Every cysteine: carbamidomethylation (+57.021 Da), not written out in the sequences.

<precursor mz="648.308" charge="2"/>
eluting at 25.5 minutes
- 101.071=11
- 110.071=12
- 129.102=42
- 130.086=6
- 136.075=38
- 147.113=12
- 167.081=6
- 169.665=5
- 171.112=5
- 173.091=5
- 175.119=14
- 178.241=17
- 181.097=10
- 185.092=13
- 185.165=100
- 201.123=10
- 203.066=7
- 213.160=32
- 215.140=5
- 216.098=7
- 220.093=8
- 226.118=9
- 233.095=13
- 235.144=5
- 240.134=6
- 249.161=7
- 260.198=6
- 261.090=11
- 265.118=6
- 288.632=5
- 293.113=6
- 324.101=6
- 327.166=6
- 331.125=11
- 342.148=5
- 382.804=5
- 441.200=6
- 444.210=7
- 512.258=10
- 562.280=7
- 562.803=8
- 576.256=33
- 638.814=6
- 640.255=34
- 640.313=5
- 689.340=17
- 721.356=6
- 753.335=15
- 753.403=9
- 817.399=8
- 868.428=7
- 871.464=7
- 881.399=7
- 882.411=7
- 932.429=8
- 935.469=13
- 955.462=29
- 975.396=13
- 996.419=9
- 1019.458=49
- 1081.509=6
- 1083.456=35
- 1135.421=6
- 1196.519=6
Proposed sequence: VISDQLGM[Oxidation]NM[Oxidation]R
Reliability: very strong
Modified residues: oxidation on M8 and oxidation on M10
Chemical formula: C51H90N16O19S2
Share of listed intensity explained: 48%
Bonds covered: 7 of 10
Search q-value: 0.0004
Neutral mass: 1294.601 Da
Peaks accounted for: 101.071 [immonium Q]; 175.119 [y1]; 185.165 [a2]; 213.160 [b2]; 331.125 [internal-SDQ]; 441.200 [y7²⁺]; 444.210 [internal-ISDQ]; 576.256 [y5-CH4SO]; 640.255 [y5]; 689.340 [y6-CH4SO]; 753.335 [y6]; 817.399 [y7-CH4SO]; 881.399 [y7]; 932.429 [y8-CH4SO]; 996.419 [y8]; 1019.458 [y9-CH4SO]; 1083.456 [y9]; 1196.519 [y10]

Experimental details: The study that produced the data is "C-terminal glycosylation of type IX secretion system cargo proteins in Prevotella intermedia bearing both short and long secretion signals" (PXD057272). Sample organism: Prevotella intermedia ATCC 25611 = DSM 20706. Recorded for this sample: strain: ATCC 25611; medium: brain-heart infusion and tryptic soy broth with hemin, vitamin K and cysteine; time: 24 h growth. Proteins were proteolysed with trypsin. The mass spectrometer used for acquisition was Orbitrap Fusion Lumos.